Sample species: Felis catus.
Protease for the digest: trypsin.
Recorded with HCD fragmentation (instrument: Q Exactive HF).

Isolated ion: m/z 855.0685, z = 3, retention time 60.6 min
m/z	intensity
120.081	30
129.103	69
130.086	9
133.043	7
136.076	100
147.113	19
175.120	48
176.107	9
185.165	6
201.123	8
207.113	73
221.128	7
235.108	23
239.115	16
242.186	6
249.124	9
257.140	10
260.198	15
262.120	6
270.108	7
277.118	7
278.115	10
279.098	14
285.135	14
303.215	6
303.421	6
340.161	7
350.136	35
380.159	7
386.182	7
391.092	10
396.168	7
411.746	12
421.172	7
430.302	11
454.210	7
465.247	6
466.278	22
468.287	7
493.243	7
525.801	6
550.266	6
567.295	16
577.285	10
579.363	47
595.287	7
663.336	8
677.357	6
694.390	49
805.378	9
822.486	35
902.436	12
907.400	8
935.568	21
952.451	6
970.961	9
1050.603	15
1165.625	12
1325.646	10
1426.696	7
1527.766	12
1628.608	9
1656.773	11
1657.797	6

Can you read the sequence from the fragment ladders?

The precursor at m/z 855.0685 with charge 3+ has a neutral mass of 2562.184 Da.

The y ions, taken from the C-terminus, build up from water plus a proton (19.018):
y1 175.120: +156.102 = R
y2 303.215: +128.095 = K
y3 466.278: +163.063 = Y
y4 579.363: +113.085 = L/I
y5 694.390: +115.027 = D
y6 822.486: +128.096 = K
y7 935.568: +113.082 = L/I
y8 1050.603: +115.035 = D
y9 1165.625: +115.022 = D
y10 1325.646: +160.021 = C(+57.02)
y11 1426.696: +101.050 = T
y13 1656.773: +230.077 = possibly E + T
Gap between the last y ion and the whole peptide (MH+): 906.42 = an open gap

b series from the N-terminal end, starting value H+ (1.007):
b2 235.108: +234.101 = possibly A + Y, or F + S, or H + P
b3 350.136: +115.028 = D
b4 421.172: +71.036 = A
b 907.400: +486.228 = an open gap
b 1628.608: +721.208 = an open gap

What the steps support is (234.101 Da)DA(486.228 Da)(230.077 Da)TC(cam)DDLKDLYKR; they leave the rest open. L stands for leucine or isoleucine, which have the same mass.

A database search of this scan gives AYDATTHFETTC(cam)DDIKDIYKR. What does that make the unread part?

234.101: AY, 234.100 by calculation
486.228: TTHF, 486.223 by calculation
230.077: ET, 230.090 by calculation
The peptide's calculated mass is 2562.170 Da.

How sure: 99%
Interpreted peaks: 120.081 -> immonium F; 133.043 -> immonium C(cam); 136.076 -> immonium Y; 175.120 -> y1; 207.113 -> a2; 235.108 -> b2; 239.115 -> internal TH; 242.186 -> internal IK; 249.124 -> internal FE-CO; 257.140 -> internal HF-CO; 277.118 -> internal FE; 279.098 -> internal YD; 285.135 -> internal HF; 303.215 -> y2; 340.161 -> internal TTH; 350.136 -> b3; 386.182 -> internal THF; 391.092 -> internal C(cam)DD; 411.746 -> y6²⁺; 421.172 -> b4; 466.278 -> y3; 468.287 -> y7²⁺; 525.801 -> y8²⁺; 579.363 -> y4; 663.336 -> y10²⁺; 677.357 -> y5-NH3; 694.390 -> y5; 822.486 -> y6; 902.436 -> y14²⁺; 907.400 -> b8; 935.568 -> y7; 970.961 -> y15²⁺; 1050.603 -> y8; 1165.625 -> y9; 1325.646 -> y10; 1426.696 -> y11; 1527.766 -> y12; 1628.608 -> b14; 1656.773 -> y13